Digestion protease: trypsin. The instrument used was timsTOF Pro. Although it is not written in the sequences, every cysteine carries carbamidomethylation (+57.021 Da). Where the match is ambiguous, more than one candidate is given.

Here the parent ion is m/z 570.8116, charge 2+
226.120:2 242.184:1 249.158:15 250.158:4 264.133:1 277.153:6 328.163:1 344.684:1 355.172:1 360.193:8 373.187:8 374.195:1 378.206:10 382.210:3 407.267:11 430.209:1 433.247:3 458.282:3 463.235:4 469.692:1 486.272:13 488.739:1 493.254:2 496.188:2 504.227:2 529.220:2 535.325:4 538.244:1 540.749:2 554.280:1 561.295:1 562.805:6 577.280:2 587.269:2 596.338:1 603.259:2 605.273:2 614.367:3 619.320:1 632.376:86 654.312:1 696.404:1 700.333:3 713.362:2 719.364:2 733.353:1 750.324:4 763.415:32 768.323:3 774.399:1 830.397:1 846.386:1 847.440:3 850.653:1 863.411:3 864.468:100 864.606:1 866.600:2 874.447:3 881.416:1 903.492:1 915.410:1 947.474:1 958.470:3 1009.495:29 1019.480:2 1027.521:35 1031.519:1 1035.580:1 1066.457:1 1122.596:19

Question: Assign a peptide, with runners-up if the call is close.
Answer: {"IYTMPQFLK": 0.99}

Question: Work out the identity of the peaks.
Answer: 407.267 y3, 535.325 y4, 632.376 y5, 763.415 y6, 382.210 y6(2+), 864.468 y7, 1027.521 y8, 277.153 b2, 378.206 b3, 881.416 b7, 242.184 y2-H2O, 847.440 y7-NH3, 360.193 b3-H2O, 863.411 b7-H2O, 249.158 a2, 226.120 PQ internal, 373.187 PQF internal, 486.272 PQFL internal, 504.227 MPQF internal

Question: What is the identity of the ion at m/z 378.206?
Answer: The ion at m/z 378.206 is b3, corresponding to the first 3 residues (IYT), charge 1+.